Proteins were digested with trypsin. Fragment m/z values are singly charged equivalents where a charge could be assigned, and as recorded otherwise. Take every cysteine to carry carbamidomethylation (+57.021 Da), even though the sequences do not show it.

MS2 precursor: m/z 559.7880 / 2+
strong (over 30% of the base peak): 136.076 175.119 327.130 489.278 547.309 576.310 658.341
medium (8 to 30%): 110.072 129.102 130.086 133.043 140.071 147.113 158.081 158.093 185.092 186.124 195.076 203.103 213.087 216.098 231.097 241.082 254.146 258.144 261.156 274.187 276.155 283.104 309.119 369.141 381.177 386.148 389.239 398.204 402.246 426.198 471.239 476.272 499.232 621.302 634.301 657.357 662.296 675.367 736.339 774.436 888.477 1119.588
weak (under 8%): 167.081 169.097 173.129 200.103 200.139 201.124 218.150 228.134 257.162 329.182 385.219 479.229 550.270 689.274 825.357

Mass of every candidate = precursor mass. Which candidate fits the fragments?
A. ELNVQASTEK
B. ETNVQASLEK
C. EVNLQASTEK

Option B.

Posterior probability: 99%
Fragment annotation:
129.102 → y(1)-H2O
130.086 → y(1)-NH3
147.113 → y(1)
203.103 → a(2)
213.087 → b(2)-H2O
231.097 → b(2)
258.144 → y(2)-H2O
276.155 → y(2)
327.130 → b(3)-H2O
329.182 → y(6)-H2O 2+
389.239 → y(3)
426.198 → b(4)-H2O
476.272 → y(4)
547.309 → y(5)
657.357 → y(6)-H2O
658.341 → y(6)-NH3
675.367 → y(6)
774.436 → y(7)
888.477 → y(8)